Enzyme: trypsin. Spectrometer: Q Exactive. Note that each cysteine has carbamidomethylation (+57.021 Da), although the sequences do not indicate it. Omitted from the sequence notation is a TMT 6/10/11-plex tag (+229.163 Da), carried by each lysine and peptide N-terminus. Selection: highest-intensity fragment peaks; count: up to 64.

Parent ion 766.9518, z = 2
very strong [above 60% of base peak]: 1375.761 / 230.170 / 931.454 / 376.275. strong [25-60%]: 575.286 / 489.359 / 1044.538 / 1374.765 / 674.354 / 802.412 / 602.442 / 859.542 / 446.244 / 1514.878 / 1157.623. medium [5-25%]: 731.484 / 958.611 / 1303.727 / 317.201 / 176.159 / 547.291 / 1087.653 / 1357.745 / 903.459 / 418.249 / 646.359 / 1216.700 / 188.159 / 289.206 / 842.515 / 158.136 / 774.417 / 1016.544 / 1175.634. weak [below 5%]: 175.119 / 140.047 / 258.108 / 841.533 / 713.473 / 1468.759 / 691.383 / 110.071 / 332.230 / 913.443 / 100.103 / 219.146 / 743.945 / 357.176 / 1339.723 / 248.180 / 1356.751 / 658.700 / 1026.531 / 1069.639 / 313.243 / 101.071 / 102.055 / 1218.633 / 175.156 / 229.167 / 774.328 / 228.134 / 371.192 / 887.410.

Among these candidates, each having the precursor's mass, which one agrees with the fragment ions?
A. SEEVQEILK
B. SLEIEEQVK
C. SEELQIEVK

Candidate A. Counting the matched b and y ions gives 16 for A, 4 for B and 8 for C.

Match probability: 99%
Explained peaks: y1 = 376.275; y2 = 489.359; y3 = 602.442; y4 = 731.484; y5 = 859.542; y6 = 958.611; y7 = 1087.653; y8 = 1216.700; b1 = 317.201; b2 = 446.244; b3 = 575.286; b4 = 674.354; b5 = 802.412; b6 = 931.454; b7 = 1044.538; b8 = 1157.623; y4-H2O = 713.473; y5-H2O = 841.533; y5-NH3 = 842.515; y7-H2O = 1069.639; b6-H2O = 913.443; b7-H2O = 1026.531; a1 = 289.206; a2 = 418.249; a3 = 547.291; a4 = 646.359; a5 = 774.417; a6 = 903.459; a7 = 1016.544; int. VQ = 228.134; int. QE = 258.108; int. EVQ = 357.176; int. QEI = 371.192; Imm-Q = 101.071; Imm-E = 102.055; cleaved tag = 230.170